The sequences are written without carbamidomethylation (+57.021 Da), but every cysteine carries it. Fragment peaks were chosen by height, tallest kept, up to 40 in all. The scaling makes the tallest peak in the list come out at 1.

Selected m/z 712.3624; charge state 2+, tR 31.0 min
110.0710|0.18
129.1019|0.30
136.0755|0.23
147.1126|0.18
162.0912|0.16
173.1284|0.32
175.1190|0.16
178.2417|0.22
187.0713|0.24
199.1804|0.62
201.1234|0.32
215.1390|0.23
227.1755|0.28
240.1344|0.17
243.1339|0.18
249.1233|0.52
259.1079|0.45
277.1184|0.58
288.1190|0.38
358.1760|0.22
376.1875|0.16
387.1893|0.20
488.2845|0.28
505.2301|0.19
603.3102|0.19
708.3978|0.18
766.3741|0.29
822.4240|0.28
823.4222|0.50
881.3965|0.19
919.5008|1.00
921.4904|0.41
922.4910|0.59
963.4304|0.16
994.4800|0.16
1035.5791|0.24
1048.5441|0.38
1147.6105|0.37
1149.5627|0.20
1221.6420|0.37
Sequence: (+26.02)-YSVEPYRVEQK, favoured
Neutral mass: 1422.710 Da
Labelled peaks: {"y1-H2O": 129.1019, "imm Y": 136.0755, "y1": 147.1126, "a1": 162.0912, "a2": 249.1233, "b2-H2O": 259.1079, "b2": 277.1184, "b3-H2O": 358.1760, "b3": 376.1875, "y3-NH3": 387.1893, "b4": 505.2301, "y7": 919.5008, "y8": 1048.5441, "y9": 1147.6105, "b9": 1149.5627}

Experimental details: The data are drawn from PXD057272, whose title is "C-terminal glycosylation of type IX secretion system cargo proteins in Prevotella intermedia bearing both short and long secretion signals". Organism(s): Prevotella intermedia ATCC 25611 = DSM 20706. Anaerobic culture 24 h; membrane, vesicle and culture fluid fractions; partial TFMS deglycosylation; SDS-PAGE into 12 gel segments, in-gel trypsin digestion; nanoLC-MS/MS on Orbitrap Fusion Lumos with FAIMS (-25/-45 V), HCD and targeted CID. Recorded for this sample: strain: ATCC 25611; medium: brain-heart infusion and tryptic soy broth with hemin, vitamin K and cysteine; time: 24 h growth. The digesting enzyme was trypsin. The measurements were made on Orbitrap Fusion Lumos.